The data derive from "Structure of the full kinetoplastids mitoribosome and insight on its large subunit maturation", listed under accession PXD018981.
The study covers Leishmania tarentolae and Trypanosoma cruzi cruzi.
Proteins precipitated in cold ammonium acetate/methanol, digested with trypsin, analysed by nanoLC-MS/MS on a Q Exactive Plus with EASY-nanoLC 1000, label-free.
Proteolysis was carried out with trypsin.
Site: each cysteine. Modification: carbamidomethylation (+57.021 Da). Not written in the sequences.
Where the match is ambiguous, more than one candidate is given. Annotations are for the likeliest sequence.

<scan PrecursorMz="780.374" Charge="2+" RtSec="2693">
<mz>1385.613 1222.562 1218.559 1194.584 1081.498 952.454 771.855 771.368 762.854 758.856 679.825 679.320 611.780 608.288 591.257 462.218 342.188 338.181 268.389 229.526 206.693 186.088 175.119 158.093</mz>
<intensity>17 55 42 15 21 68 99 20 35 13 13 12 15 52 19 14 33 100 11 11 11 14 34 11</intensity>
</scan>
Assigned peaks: y1 +R = 175.119, y2 +Y = 338.181, y8 = 952.454, y9 +E = 1081.498, y10 +H = 1218.559, b2 +GQ = 186.088, b3 +R = 342.188, b5 +HE = 608.288, b11 = 1222.562, b11++ = 611.780, b12 +Y = 1385.613, y11-NH3++ = 679.320, b4-NH3 = 462.218, b5-NH3 = 591.257, a2 = 158.093, precursor-H2O++ = 771.368, precursor-NH3++ = 771.855, y11-NH3++ isotope = 679.825
Possible sequences:
#1 GQRHEPVTMGEYR 0.99
Matched intensity: 87%
Bond coverage: 6 of 12
Order not fixed by the main ion series: G1-Q2, P6-E11